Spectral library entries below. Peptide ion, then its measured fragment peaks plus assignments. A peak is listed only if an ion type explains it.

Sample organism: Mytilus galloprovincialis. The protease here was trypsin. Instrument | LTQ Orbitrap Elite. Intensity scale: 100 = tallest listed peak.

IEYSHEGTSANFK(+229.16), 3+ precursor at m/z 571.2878
102.054 [7] immonium E
110.071 [51] immonium H
120.081 [36] immonium F
136.076 [16] immonium Y
197.104 [10] internal-SH-CO
215.139 [31] a2+
225.098 [21] internal-SH
230.170 [52] whole tag
239.114 [8] internal-HE-CO
243.134 [16] b2+
249.099 [4] internal-HE-H2O
267.109 [19] internal-HE
354.140 [7] internal-SHE
370.151 [11] internal-YSH-H2O
376.276 [100] y1+
388.162 [12] internal-YSH
425.178 [4] internal-HEGT
517.204 [9] internal-EYSH
523.344 [41] y2+
602.292 [7] a5+
620.361 [12] y3-NH3+
630.290 [3] b5+
637.387 [33] y3+
691.396 [6] y4-NH3+
708.426 [7] y4+
759.333 [4] b6+
795.451 [7] y5+
816.354 [4] b7+
899.385 [6] b8-H2O+
936.496 [10] y7-NH3+
953.522 [5] y7+
986.418 [4] b9-H2O+
1065.534 [4] y8-NH3+
1082.563 [5] y8+
Estimated confidence: very high

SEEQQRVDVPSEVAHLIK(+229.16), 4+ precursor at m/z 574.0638
102.055 [18] immonium E
110.071 [65] immonium H
157.097 [8] internal-PS-CO
167.081 [9] internal-PS-H2O
181.108 [9] internal-AH-CO
185.092 [12] internal-PS
189.087 [98] a2+
209.103 [16] internal-AH
217.082 [42] b2+
223.155 [17] internal-HL-CO
230.170 [32] whole tag
251.150 [12] internal-HL
296.124 [17] internal-PSE-H2O
308.172 [5] internal-VAH
314.135 [22] internal-PSE
322.187 [8] internal-AHL
371.204 [6] internal-RVD
376.275 [74] y1+
413.203 [9] internal-VPSE
484.239 [5] internal-PSEVA
489.359 [100] y2+
499.262 [6] internal-QRVD
542.264 [5] internal-EQQR
602.443 [91] y3+
621.296 [6] internal-PSEVAH
739.503 [49] y4+
758.336 [6] b6+
810.539 [17] y5+
972.436 [32] b8+
1168.559 [10] b10+
1222.727 [6] y9+
Estimated confidence: very high

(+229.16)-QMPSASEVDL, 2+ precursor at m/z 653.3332
102.055 [17] immonium E
132.103 [17] y1+
230.170 [34] whole tag
247.130 [17] y2+
330.236 [19] a1+
358.230 [60] b1+
461.277 [18] a2+
489.270 [100] b2+
673.359 [34] b4+
716.399 [26] a5+
744.392 [26] b5+
813.416 [40] b6-H2O+
831.427 [41] b6+
932.476 [13] a7+
960.478 [14] b7+
Estimated confidence: very high